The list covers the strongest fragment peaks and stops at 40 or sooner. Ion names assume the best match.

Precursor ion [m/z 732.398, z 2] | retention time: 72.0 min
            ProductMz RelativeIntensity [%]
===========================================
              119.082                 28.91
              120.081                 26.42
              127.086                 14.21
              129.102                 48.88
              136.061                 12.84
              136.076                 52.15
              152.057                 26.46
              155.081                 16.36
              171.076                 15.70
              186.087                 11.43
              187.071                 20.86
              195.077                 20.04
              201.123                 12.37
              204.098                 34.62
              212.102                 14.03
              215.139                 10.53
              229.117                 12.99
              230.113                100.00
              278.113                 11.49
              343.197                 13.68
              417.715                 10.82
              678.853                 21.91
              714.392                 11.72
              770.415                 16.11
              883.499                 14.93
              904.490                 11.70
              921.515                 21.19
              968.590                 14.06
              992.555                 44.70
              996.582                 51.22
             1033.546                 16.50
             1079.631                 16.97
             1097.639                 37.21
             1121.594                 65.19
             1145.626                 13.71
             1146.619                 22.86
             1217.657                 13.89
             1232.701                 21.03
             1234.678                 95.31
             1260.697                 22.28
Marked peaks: y2 204.098, y8 921.515, y9 992.555, y10 1121.594, y11 1234.678, b2 230.113, b3 343.197, b7 770.415, b8 883.499, b9 996.582, b10 1097.639, b11 1260.697, y2-H2O 186.087, y2-NH3 187.071, y8-NH3 904.490, y11-NH3 1217.657, b2-H2O 212.102, a9 968.590, a11 1232.701, int(LT) 215.139, int(YN) 278.113, immonium Y 136.076
ID: TQLEAARLLTYNA (very strong, 99%)
Monoisotopic mass: 1462.7780 Da
Intensity explained: 67%
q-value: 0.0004
Species: Homo sapiens
Observed mass: 1462.781 Da
Stretches of unproven order: T1-Q2, A6-R7, N12-A13

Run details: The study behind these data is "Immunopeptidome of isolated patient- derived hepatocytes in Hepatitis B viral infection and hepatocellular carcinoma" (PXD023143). The sample comes from Homo sapiens. Sample details: extract: HLA-I bound peptides (immunoprecipitation). The peptides went into the measurement without being digested by a protease. The instrument was Orbitrap Fusion Lumos, and the fragmentation method was HCD.